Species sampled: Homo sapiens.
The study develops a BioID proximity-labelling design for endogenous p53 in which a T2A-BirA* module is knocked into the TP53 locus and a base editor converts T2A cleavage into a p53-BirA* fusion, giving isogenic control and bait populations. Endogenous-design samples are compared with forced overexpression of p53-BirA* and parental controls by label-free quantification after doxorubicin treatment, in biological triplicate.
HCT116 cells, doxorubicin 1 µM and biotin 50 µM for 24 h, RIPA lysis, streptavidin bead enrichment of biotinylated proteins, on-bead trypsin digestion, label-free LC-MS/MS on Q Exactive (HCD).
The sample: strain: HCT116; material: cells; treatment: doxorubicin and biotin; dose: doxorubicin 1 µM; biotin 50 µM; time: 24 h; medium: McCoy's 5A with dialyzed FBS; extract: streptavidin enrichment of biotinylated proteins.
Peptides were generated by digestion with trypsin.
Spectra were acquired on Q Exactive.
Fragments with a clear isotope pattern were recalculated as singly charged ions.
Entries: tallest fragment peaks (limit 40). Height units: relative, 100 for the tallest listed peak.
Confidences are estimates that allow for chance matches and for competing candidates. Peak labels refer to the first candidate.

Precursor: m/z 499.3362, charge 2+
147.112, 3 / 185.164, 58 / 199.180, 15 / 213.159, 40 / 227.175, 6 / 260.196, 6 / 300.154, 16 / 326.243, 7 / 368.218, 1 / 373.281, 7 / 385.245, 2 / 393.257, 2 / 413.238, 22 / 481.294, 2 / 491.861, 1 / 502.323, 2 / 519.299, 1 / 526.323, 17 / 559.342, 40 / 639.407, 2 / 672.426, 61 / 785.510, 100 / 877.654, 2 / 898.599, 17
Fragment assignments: y1 +K (147.112), y2 +L (260.196), y3 +L (373.281), y4 +E (502.323), y5 +G (559.342), y6 +I (672.426), y7 +I (785.510), y7++ (393.257), y8 +L (898.599), b2 +VL (213.159), b3 +I (326.243), a2 (185.164), int LI-CO (199.180), int LI (227.175), int IGE (300.154), int IIGE (413.238)
Best candidate: VLIIGELLK
Confidence: confident, 99%
Modified residues: none
Calculated mass: 996.6583 Da
Error: -0.5 ppm
Explained intensity: 94%
Measured neutral mass: 996.658 Da
Peptide ends: one end was not made by the enzyme
Order not shown by the fragments: none